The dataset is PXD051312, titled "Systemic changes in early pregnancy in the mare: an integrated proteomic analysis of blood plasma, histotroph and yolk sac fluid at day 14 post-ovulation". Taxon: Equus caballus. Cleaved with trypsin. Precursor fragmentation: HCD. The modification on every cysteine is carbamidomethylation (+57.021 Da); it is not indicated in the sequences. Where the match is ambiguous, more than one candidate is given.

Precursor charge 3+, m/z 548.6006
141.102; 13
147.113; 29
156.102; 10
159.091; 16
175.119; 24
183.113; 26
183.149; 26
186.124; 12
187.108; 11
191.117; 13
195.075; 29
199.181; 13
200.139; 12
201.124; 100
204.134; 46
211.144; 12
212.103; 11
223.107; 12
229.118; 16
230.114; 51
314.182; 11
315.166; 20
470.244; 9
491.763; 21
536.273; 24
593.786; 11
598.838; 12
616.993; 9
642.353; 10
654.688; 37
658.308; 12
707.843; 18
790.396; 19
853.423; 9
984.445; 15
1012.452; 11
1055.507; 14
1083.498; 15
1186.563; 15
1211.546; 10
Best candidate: TQVEDAFRYMAQGK - firm, 99%
Modified residues: none | Molecular formula: C71H110N20O23S | Error: +1.6 ppm | Matched intensity: 35% | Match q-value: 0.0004 | Protein match: Fatty acid synthase (FASN, F7DDN1) | Taxon: Equus caballus | Precursor neutral mass: 1642.780 Da | Stretches of unproven order: T1-Q2, A6-Q12
Fragment assignments: y1 at 147.113, y2-H2O at 186.124, y2-NH3 at 187.108, y2 at 204.134, b2-H2O at 212.103, b2 at 230.114, y3-H2O at 314.182, y3-NH3 at 315.166, y9++ at 536.273, y10++ at 593.786, y11++ at 658.308, y12++ at 707.843, y10 at 1186.563